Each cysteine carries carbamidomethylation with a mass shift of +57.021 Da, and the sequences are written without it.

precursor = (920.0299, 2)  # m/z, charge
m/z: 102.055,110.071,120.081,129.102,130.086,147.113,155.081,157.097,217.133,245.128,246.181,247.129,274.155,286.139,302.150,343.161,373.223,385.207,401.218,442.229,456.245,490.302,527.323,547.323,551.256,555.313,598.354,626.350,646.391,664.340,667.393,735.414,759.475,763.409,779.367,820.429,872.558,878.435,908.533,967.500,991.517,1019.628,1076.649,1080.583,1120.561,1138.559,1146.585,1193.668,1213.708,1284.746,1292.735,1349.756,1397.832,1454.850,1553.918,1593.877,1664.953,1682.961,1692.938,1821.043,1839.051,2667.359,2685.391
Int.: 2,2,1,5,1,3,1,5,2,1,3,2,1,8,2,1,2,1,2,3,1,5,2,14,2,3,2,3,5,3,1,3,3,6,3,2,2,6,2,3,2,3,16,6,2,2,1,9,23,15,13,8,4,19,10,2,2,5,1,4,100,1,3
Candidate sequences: {"GVEVGLAHGFLLVGPFVK": "50%", "GVEVGLAHGFLIVGPFVK": "50%"}
I/L variants: identical fragment masses.
What each peak is for the leading candidate: 147.113 -> y1, 246.181 -> y2, 490.302 -> y4, 547.323 -> y5, 646.391 -> y6, 759.475 -> y7, 872.558 -> y8, 1019.628 -> y9, 1076.649 -> y10, 1213.708 -> y11, 1284.746 -> y12, 1397.832 -> y13, 1454.850 -> y14, 1553.918 -> y15, 1682.961 -> y16, 157.097 -> b2, 286.139 -> b3, 385.207 -> b4, 442.229 -> b5, 555.313 -> b6, 626.350 -> b7, 763.409 -> b8, 820.429 -> b9, 967.500 -> b10, 1080.583 -> b11, 1193.668 -> b12, 1292.735 -> b13, 1349.756 -> b14, 1593.877 -> b16, 1692.938 -> b17, 130.086 -> y1-NH3, 1664.953 -> y16-H2O, 129.102 -> a2, 598.354 -> a7, 735.414 -> a8, 1839.051 -> parent, 155.081 -> internal GP, 217.133 -> internal PF-CO, 245.128 -> internal PF, 302.150 -> internal GPF, 401.218 -> internal VGPF, 102.055 -> immonium E, 110.071 -> immonium H, 120.081 -> immonium F

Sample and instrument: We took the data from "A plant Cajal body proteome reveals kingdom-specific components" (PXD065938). Sample: Nicotiana benthamiana. Conditions of this sample: material: leaf nuclear fractions and isolated Cajal bodies; extract: fluorescence-activated sorted nuclei and particles, crosslink reversed; method: label-free, Orbitrap Exploris 480, top20 HCD; pooled peak list. Cleavage enzyme: trypsin. Where isotope peaks gave a fragment's charge, it was converted to its singly charged m/z.